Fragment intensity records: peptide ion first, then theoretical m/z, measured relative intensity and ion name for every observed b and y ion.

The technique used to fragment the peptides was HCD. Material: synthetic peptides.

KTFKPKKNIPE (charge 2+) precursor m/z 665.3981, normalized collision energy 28
(230.150;2) "b2"|(245.113;100) "y2"|(358.197;4) "y3"|(377.218;3) "b3"|(477.293;2) "y8(2+)"|(505.313;12) "b4"|(543.345;36) "b9(2+)"|(550.827;4) "y9(2+)"
(591.872;14) "b10(2+)"|(600.335;2) "y5"|(601.351;17) "y10(2+)"|(825.483;17) "y7"|(858.556;3) "b7"|(953.578;3) "y8"|(972.599;3) "b8"|(1085.683;60) "b9"
(1100.646;4) "y9"|(1201.694;3) "y10"

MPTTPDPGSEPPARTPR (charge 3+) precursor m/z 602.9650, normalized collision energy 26
(175.119;5) "y1"|(229.101;7) "b2"|(330.148;7) "b3"|(397.735;20) "y7(2+)"|(431.196;8) "b4"|(582.810;100) "y11(2+)"|(640.323;3) "y12(2+)"|(643.276;8) "b6"
(688.849;76) "y13(2+)"|(739.373;11) "y14(2+)"|(740.328;2) "b7"|(789.897;32) "y15(2+)"|(838.424;24) "y16(2+)"|(1013.424;4) "b10"

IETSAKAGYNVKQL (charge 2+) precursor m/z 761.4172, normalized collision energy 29
(132.102;1) "y1"|(243.134;100) "b2"|(260.160;42) "y2"|(344.182;14) "b3"|(388.255;40) "y3"|(431.214;3) "b4"|(487.324;5) "y4"|(502.251;11) "b5"
(510.795;2) "y9(2+)"|(518.259;5) "b10(2+)"|(546.314;2) "y10(2+)"|(567.793;3) "b11(2+)"|(589.830;4) "y11(2+)"|(601.367;5) "y5"|(630.346;8) "b6"|(631.841;14) "b12(2+)"
(640.354;42) "y12(2+)"|(695.870;79) "b13(2+)"|(701.383;21) "b7"|(704.875;25) "y13(2+)"|(758.404;5) "b8"|(764.430;2) "y6"|(821.452;11) "y7"|(892.489;25) "y8"
(921.468;11) "b9"|(1035.510;20) "b10"|(1091.621;7) "y10"|(1134.579;47) "b11"|(1178.653;9) "y11"|(1262.674;48) "b12"|(1279.700;19) "y12"|(1390.733;1) "b13"
(1408.743;3) "y13"

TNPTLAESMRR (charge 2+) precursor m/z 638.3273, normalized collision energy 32
(175.119;26) "y1"|(216.098;25) "b2"|(313.151;2) "b3"|(331.220;1) "y2"|(339.671;1) "y5(2+)"|(375.190;2) "y6(2+)"|(414.198;4) "b4"|(431.732;3) "y7(2+)"
(462.261;1) "y3"|(482.256;2) "y8(2+)"|(527.282;1) "b5"|(530.782;100) "y9(2+)"|(549.293;10) "y4"|(587.803;13) "y10(2+)"|(598.320;1) "b6"|(678.335;4) "y5"
(727.362;1) "b7"|(749.372;11) "y6"|(862.456;5) "y7"|(963.504;2) "y8"|(1060.557;10) "y9"|(1101.536;6) "b10"

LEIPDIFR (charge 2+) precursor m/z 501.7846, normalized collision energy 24
(243.134;63) "b2"|(324.179;2) "y5(2+)"|(356.218;12) "b3"|(380.721;50) "y6(2+)"|(647.351;100) "y5"|(760.435;62) "y6"

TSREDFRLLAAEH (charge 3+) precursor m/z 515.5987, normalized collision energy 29
(156.077;50) "y1"|(189.087;1) "b2"|(285.119;3) "y2"|(345.188;1) "b3"|(356.156;2) "y3"|(405.235;1) "y7(2+)"|(427.194;3) "y4"|(446.717;3) "b7(2+)"
(474.231;1) "b4"|(478.769;100) "y8(2+)"|(503.259;1) "b8(2+)"|(536.283;1) "y9(2+)"|(540.278;1) "y5"|(559.801;2) "b9(2+)"|(589.258;63) "b5"|(595.320;5) "b10(2+)"
(600.804;1) "y10(2+)"|(630.838;12) "b11(2+)"|(653.362;2) "y6"|(695.360;69) "b12(2+)"

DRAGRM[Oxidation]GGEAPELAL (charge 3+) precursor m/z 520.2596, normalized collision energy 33
(132.102;28) "y1"|(203.139;19) "y2"|(272.135;1) "b2"|(316.223;1) "y3"|(343.172;1) "b3"|(352.169;1) "b6(2+)"|(400.194;1) "b4"|(473.712;5) "b9(2+)"
(509.230;19) "b10(2+)"|(542.318;1) "y5"|(556.295;1) "b5"|(557.757;1) "b11(2+)"|(622.278;100) "b12(2+)"|(678.820;30) "b13(2+)"|(714.338;14) "b14(2+)"

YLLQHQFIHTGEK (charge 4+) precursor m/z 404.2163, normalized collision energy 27
(147.113;25) "y1"|(277.155;19) "b2"|(286.145;17) "y5(2+)"|(333.177;15) "y3"|(342.687;2) "y6(2+)"|(366.189;17) "y9(3+)"|(408.876;3) "y10(3+)"|(416.222;9) "y7(2+)"
(434.225;39) "y4"|(446.570;82) "y11(3+)"|(446.903;69) "b11(3+)"|(480.251;10) "y8(2+)"|(484.265;60) "y12(3+)"|(548.780;100) "y9(2+)"|(571.283;41) "y5"|(612.810;19) "y10(2+)"
(669.352;17) "y11(2+)"|(669.851;17) "b11(2+)"|(684.367;12) "y6"|(831.436;20) "y7"|(959.495;11) "y8"

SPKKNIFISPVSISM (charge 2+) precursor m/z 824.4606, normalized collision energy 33
(150.058;24) "y1"|(185.092;31) "b2"|(237.090;100) "y2"|(313.187;15) "b3"|(350.174;7) "y3"|(437.206;7) "y4"|(441.282;9) "b4"|(464.784;10) "b8(2+)"
(508.300;30) "b9(2+)"|(555.325;13) "b5"|(556.827;30) "b10(2+)"|(606.361;40) "b11(2+)"|(633.328;34) "y6"|(649.877;47) "b12(2+)"|(668.409;33) "b6"|(706.419;15) "b13(2+)"
(720.360;20) "y7"|(749.935;12) "b14(2+)"|(815.477;32) "b7"|(928.561;77) "b8"|(1015.594;81) "b9"|(1211.715;22) "b11"|(1298.747;19) "b12"|(1411.831;11) "b13"

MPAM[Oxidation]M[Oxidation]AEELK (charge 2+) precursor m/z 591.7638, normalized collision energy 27
(147.113;12) "y1"|(229.101;6) "b2"|(260.197;20) "y2"|(300.138;7) "b3"|(389.239;4) "y3"|(442.199;2) "y7(2+)"|(447.173;2) "b4"|(477.717;6) "y8(2+)"
(518.282;2) "y4"|(526.244;100) "y9(2+)"|(589.319;3) "y5"|(594.208;1) "b5"|(665.246;2) "b6"|(736.355;6) "y6"|(794.288;3) "b7"|(883.390;7) "y7"
(923.331;12) "b8"|(954.427;17) "y8"|(1036.415;5) "b9"|(1051.480;15) "y9"